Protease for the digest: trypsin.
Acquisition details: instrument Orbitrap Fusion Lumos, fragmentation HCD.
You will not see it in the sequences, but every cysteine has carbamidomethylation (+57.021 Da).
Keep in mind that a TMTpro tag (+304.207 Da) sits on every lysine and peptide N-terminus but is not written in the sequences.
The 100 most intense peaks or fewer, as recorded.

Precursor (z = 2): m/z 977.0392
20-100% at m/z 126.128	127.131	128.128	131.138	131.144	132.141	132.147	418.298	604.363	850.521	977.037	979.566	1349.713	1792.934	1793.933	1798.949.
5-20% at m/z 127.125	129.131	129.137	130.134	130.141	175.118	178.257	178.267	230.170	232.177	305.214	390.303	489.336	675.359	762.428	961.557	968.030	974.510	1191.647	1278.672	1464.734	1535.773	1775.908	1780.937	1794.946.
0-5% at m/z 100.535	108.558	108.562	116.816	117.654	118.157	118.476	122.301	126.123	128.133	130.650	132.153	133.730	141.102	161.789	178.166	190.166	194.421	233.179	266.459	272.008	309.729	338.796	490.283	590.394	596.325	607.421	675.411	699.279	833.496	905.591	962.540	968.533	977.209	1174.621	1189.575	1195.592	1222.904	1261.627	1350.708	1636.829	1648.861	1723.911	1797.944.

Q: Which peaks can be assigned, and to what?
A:
mz,ion
132.141,reporter ion
131.144,reporter ion
977.037,p^2
127.131,reporter ion
979.566,y5
126.128,reporter ion
131.138,reporter ion
1349.713,y9
132.147,reporter ion
418.298,b1
604.363,b3
850.521,y4
128.128,reporter ion
390.303,a1
305.214,intact tag
1535.773,y11
1191.647,y7
1278.672,y8
762.428,b5
127.125,reporter ion
974.510,b7
675.359,y9^2
968.030,p-H2O^2
175.118,y1
489.336,b2
130.141,reporter ion
129.131,reporter ion
961.557,y5-H2O
130.134,reporter ion
1464.734,y10
129.137,reporter ion
962.540,y5-NH3
968.533,p-H2O^2+i
596.325,y7^2
607.421,y2
1174.621,y7-NH3
833.496,y4-NH3
128.133,reporter ion
126.123,reporter ion
590.394,y2-NH3
1350.708,y9+i
132.153,reporter ion

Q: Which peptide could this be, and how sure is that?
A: IADASPDEGWKR - 99%

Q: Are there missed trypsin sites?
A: Number missed: 1, directly after K11.

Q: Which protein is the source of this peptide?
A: Titin (Ttn, A2ASS6), residues 20328 to 20339.

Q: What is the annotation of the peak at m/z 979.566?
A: m/z 979.566 is due to y5, that is, the last 5 residues (EGWKR), charge 1+.